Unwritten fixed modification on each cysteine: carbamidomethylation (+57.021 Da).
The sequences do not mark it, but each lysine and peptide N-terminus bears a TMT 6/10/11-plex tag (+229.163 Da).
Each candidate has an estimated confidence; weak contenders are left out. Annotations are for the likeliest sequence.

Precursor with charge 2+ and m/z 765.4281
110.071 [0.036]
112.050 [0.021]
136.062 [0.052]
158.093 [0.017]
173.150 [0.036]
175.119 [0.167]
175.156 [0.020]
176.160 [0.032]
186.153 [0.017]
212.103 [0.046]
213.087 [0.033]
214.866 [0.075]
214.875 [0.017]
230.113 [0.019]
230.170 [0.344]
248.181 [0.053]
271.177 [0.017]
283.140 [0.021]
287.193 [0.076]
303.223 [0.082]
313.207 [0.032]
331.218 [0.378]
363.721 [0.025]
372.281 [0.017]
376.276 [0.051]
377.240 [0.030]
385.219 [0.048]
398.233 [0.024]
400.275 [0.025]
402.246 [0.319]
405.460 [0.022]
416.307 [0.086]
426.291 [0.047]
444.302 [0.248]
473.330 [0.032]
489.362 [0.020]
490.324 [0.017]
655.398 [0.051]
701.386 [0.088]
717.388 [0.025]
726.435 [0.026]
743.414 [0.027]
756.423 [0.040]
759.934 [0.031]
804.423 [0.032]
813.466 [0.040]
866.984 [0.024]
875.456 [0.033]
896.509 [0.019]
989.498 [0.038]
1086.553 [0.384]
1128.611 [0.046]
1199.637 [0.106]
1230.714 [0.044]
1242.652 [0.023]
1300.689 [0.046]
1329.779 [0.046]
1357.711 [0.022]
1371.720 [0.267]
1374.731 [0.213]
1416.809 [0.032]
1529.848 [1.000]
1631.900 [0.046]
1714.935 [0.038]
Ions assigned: 175.12 [y1], 402.25 [y3], 717.39 [y6], 804.42 [y7], 875.46 [y8], 989.50 [y9], 1086.55 [y10], 1199.64 [y11], 331.22 [b1], 444.30 [b2], 655.40 [b4], 726.44 [b5], 813.47 [b6], 1128.61 [b9], 1242.65 [b10], 158.09 [y1-NH3], 271.18 [y2-NH3], 385.22 [y3-NH3], 426.29 [b2-H2O], 896.51 [b7-H2O], 303.22 [a1], 416.31 [a2], 756.42 [precursor-H2O^2], 1529.85 [precursor], 212.10 [int. PN], 283.14 [int. PNA], 230.17 [whole tag]
Proposed sequence: TLPNASTVDNIR (prob. 99%)
Theoretical neutral mass: 1528.8412 Da
Cleavages seen: 9 of 11
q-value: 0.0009
Source protein: DNA mismatch repair protein Mlh1 (MLH1, P40692)
Location: 206-217
Protein's organism: Homo sapiens
Measured neutral mass: 1528.842 Da

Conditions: This sample is of Homo sapiens origin. Recorded for this sample: material: esophageal biopsy; multiplexed: Barrett's esophagus, paired adjacent normal and non-Barrett's control biopsies. Digest: trypsin. Instrument = Q Exactive HF-X. Where isotope peaks gave a fragment's charge, it was converted to its singly charged m/z.